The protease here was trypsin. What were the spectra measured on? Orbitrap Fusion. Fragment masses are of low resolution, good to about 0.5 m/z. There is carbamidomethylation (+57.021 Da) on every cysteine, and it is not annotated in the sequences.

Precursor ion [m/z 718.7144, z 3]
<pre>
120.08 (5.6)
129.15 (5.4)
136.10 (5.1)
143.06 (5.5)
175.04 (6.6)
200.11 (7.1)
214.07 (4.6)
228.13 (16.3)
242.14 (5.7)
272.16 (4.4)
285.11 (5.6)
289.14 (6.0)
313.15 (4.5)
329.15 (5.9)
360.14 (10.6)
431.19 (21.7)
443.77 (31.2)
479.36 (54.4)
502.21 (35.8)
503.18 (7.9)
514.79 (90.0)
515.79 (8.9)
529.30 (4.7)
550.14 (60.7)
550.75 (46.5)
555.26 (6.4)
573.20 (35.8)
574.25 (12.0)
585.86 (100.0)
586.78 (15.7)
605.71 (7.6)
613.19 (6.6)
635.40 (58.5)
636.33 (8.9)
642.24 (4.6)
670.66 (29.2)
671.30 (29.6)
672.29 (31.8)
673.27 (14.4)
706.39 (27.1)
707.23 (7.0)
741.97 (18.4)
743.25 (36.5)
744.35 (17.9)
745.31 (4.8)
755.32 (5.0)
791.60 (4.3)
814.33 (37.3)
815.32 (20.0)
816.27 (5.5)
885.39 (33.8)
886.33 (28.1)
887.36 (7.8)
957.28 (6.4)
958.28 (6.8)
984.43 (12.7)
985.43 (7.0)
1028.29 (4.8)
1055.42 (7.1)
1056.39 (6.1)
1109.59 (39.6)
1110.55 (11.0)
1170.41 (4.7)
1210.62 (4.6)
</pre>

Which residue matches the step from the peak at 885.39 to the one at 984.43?
Gap 99.04: valine (V), residue mass 99.07.

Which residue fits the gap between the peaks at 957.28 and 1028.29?
For a gap of 71.01, the match is alanine (A), with residue mass 71.04.

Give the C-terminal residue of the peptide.
Residue: arginine (R).

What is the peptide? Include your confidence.
#1 SPSVGSASAAAAAAAVAAAVAAAANR, probability 98%

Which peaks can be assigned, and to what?
y1 at 175.04 | y2 at 289.14 | y3 at 360.14 | y4 at 431.19 | y5 at 502.21 | y6 at 573.20 | y7 at 672.29 | y8 at 743.25 | y9 at 814.33 | y10 at 885.39 | y11 at 984.43 | y12 at 1055.42 | b12 at 957.28 | b12++ at 479.36 | b13 at 1028.29 | b13++ at 514.79 | b14++ at 550.14 | b15 at 1170.41 | b15++ at 585.86 | b16++ at 635.40 | b17++ at 671.30 | b19++ at 741.97 | b18++ or y17++ at 706.39 | y5 13C at 503.18 | y6 13C at 574.25